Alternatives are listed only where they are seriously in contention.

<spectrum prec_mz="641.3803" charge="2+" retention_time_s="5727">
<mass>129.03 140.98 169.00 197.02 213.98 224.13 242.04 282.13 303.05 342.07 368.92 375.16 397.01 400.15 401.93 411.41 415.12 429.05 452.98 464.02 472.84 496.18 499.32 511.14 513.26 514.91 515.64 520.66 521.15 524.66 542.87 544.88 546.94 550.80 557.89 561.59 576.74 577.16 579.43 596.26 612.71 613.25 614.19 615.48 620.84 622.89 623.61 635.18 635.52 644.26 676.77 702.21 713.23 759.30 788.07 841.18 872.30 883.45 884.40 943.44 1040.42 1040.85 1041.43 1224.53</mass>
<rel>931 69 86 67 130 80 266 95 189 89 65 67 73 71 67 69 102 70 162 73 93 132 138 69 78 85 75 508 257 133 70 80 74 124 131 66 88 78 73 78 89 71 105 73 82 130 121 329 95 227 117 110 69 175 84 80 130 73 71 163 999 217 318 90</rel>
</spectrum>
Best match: KLPALDVLEQR - 0.99
Mods: none
Chemical formula: C57H100N16O17
Monoisotopic mass: 1280.7452 Da
Mass error: +0.6 ppm
Share of listed intensity explained: 33%
Bond coverage: 7 of 10
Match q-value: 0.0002
Source protein: Phosphoglycerate kinase, plasmid (cbbKP, P50320)
Location: 399-409
Protein's organism: Cupriavidus necator
Observed mass: 1280.746 Da
Order not shown by the fragments: V7-E9, Q10-R11
Marked peaks:
mz,ion
213.98,a2
224.13,b2-H2O
242.04,b2
303.05,y2
415.12,y3-NH3
520.66,y9++
577.16,y10++
644.26,y5
759.30,y6
872.30,y7
943.44,y8
1040.42,y9

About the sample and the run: Taxon: Cupriavidus necator H16. The proteins underwent trypsin digestion. Spectrometer: Orbitrap Fusion Lumos. Fragment m/z values are accurate only to about 0.5.